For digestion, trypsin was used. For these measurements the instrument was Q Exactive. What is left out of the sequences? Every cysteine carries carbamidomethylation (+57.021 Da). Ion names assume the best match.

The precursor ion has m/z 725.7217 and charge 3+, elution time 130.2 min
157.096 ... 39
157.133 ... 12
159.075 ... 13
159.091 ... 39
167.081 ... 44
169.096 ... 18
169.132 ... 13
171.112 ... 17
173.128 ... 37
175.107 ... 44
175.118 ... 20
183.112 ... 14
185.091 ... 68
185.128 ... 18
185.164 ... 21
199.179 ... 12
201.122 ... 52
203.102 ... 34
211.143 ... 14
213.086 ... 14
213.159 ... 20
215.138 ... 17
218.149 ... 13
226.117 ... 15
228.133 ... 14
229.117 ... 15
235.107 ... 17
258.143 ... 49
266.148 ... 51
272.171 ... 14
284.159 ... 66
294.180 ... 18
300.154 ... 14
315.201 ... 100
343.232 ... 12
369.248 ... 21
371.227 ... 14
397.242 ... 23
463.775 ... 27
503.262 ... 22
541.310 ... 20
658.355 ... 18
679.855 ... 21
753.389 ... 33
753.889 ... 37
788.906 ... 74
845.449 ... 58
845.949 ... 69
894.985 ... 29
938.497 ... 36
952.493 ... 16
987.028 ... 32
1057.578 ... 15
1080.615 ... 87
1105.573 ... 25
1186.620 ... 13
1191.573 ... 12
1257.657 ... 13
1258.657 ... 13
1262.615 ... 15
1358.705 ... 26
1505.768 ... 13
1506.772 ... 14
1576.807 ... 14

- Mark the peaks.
  - int. VG, 157.096
- int. IA-CO, 157.133
- int. PA, 169.096
- a2, 175.107
- b2-H2O, 185.091
- int. IA, 185.128
- int. VI-CO, 185.164
- y2-NH3, 201.122
- b2, 203.102
- int. VI, 213.159
- y2, 218.149
- int. PSV-H2O, 266.148
- int. PSV, 284.159
- b3, 300.154
- y3, 315.201
- int. SVIA, 371.227
- int. PSVI, 397.242
- y5, 503.262
- y19+++, 658.355
- y13++, 679.855
- y14++, 753.389
- y14++ isotope, 753.889
- y15++, 788.906
- y16++, 845.449
- y16++ isotope, 845.949
- y17++, 894.985
- y18++, 938.497
- y19++, 987.028
- y10, 1057.578
- y11, 1186.620
- y12, 1257.657
- y12 isotope, 1258.657
- y13, 1358.705
- y14, 1505.768
- y14 isotope, 1506.772
- y15, 1576.807

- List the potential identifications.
  TTPSVIAFTAEGERLVGMPAK 99%